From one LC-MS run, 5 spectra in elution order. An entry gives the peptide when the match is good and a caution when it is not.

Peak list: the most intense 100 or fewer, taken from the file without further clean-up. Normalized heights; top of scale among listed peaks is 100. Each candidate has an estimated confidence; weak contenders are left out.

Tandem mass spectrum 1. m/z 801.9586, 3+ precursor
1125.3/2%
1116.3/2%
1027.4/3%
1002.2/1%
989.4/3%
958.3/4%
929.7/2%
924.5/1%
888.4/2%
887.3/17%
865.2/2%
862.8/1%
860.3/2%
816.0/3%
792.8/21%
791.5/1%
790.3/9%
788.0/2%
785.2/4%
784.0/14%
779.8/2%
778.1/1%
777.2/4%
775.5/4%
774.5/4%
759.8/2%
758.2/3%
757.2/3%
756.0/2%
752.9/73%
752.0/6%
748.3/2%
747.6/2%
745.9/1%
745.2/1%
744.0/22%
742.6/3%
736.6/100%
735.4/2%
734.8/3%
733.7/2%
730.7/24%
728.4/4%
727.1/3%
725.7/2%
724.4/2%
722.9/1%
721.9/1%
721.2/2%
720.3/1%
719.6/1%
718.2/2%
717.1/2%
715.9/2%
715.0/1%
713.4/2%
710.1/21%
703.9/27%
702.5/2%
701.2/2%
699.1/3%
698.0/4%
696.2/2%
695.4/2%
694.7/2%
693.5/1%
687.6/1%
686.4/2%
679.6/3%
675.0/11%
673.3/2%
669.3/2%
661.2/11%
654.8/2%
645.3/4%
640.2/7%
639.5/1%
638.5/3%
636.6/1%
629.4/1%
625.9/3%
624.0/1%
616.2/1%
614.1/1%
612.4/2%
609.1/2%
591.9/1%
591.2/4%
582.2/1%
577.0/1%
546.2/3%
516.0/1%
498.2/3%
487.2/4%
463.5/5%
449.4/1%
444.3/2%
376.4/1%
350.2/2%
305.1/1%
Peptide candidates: not identified
Precursor neutral mass: 2402.854 Da

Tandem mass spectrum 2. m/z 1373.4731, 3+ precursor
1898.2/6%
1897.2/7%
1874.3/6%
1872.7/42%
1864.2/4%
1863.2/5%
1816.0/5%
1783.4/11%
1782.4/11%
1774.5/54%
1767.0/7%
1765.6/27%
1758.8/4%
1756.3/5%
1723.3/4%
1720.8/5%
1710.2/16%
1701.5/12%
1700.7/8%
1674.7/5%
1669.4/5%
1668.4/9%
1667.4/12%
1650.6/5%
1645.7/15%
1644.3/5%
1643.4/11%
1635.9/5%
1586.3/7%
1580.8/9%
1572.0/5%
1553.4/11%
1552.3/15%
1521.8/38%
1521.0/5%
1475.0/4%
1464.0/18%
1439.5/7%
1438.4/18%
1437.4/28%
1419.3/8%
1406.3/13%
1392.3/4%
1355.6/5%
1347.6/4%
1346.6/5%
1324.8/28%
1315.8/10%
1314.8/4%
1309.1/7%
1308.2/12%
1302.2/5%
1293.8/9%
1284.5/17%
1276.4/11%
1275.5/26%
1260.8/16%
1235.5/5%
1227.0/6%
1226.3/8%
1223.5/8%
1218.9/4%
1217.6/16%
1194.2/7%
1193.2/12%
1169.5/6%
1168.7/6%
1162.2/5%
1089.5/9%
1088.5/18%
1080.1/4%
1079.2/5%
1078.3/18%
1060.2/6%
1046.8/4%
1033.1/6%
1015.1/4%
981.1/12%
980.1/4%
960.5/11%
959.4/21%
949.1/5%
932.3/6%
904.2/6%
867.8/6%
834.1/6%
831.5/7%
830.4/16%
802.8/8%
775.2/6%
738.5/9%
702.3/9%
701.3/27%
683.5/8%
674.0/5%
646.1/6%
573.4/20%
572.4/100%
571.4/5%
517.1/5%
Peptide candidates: unidentified
Precursor neutral mass: 4117.397 Da

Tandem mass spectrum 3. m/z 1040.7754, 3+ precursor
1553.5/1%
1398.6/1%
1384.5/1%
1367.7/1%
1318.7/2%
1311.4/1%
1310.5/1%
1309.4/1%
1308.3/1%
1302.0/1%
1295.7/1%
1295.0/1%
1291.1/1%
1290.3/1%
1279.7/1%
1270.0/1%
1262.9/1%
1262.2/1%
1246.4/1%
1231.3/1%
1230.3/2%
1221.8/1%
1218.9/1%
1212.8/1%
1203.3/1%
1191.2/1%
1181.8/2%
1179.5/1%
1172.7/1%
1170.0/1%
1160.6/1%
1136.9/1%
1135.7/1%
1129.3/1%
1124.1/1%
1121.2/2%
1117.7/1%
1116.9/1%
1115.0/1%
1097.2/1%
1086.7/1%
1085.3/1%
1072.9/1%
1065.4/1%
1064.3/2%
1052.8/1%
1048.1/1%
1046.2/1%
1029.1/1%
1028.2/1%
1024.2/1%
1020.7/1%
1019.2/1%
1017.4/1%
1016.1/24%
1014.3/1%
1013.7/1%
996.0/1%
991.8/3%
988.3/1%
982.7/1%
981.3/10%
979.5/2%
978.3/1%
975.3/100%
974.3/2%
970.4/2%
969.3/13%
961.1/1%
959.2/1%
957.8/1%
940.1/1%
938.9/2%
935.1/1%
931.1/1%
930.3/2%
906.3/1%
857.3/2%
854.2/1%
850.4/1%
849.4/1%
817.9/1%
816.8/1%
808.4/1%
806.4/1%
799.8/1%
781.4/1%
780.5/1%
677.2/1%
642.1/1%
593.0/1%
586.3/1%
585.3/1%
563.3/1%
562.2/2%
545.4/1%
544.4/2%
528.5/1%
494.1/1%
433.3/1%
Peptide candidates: no peptide assigned
Precursor neutral mass: 3119.304 Da

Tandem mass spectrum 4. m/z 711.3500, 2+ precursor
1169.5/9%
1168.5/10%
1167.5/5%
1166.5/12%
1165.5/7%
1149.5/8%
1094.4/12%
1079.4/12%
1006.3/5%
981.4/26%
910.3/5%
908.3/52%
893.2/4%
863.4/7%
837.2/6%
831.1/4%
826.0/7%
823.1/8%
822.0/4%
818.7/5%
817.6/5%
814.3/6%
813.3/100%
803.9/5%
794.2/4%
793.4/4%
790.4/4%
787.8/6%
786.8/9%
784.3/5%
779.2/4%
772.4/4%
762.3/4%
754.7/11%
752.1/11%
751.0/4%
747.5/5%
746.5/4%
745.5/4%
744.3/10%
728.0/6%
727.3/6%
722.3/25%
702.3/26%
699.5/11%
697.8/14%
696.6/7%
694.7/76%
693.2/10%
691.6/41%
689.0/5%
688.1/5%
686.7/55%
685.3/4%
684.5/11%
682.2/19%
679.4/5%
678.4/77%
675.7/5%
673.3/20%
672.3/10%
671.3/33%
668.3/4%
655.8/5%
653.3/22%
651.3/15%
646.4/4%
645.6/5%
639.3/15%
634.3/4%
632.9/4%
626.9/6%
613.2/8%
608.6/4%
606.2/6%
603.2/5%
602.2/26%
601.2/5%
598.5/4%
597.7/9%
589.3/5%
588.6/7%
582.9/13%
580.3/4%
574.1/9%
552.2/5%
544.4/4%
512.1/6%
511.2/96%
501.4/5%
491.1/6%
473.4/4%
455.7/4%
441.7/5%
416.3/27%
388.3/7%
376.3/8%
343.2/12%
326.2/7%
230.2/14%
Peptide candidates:
1. [TMT6plex]-WWAAS[Phospho]PAPAR (probable, 95%)
Formula: C61[13C]4H94N16[15N]O17P
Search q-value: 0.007
From protein: LEM domain-containing protein 2 (LEMD2, Q8NC56)
Precursor neutral mass: 1420.685 Da
Explained peaks:
- y3, 343.2
- b1, 416.3
- y5, 511.2
- y5 isotope, 512.1
- a2, 574.1
- y6-H3PO4, 580.3
- b2, 602.2
- b2 isotope, 603.2
- y7-H3PO4, 651.3
- b3, 673.3
- y6, 678.4
- y6 isotope, 679.4
- precursor-H2O++, 702.3
- y8-H3PO4, 722.3
- b4, 744.3
- b4 isotope, 745.5
- b5-H3PO4, 813.3
- b5-H3PO4 isotope, 814.3
- y9-H3PO4, 908.3
- b6-H3PO4, 910.3
- b7-H3PO4, 981.4
- y9, 1006.3
- b7, 1079.4
- b9-H3PO4, 1149.5

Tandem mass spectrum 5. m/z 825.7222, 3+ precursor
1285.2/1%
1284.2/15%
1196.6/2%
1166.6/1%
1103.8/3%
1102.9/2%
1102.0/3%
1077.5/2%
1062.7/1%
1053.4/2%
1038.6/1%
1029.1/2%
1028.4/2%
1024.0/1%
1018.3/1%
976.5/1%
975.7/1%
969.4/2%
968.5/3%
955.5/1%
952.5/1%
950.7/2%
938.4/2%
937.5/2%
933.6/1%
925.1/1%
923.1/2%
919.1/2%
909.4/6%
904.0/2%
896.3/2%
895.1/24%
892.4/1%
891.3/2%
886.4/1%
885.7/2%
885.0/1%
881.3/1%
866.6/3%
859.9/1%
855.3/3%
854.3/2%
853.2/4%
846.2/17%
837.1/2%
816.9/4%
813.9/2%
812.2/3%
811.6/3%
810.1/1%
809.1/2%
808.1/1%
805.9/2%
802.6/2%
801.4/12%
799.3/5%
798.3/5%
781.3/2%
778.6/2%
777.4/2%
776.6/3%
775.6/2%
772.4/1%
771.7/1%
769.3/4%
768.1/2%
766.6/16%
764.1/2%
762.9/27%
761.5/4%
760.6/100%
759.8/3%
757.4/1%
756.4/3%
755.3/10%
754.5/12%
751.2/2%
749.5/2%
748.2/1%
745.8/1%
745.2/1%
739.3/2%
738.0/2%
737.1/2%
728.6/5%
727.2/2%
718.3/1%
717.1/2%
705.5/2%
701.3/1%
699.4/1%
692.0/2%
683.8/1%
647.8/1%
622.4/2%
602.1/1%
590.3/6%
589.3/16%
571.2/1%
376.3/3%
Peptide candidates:
1. [TMT6plex]-GTSFFPTAGGFRS[Phospho]PS[Phospho]PGLFR (likely, 80%)
Precursor neutral mass: 2474.145 Da
Explained peaks:
- y5, 589.3
- y5 isotope, 590.3
- b12++, 728.6
- y13++, 754.5
- b13-H3PO4++, 762.9
- b5, 769.3
- b14-H3PO4++, 811.6
- b6, 866.6
- b15-H3PO4++, 895.1
- b19-H3PO4++, 1102.0

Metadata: The analysed material came from Homo sapiens. Sample conditions: strain: HEK293T; material: cells; extract: phosphopeptide enrichment (Fe-NTA); fraction: 1. The protein sample was treated with trypsin for digestion. Acquisition: CID on Orbitrap Fusion Lumos. Fragment masses are of low resolution, good to about 0.5 m/z.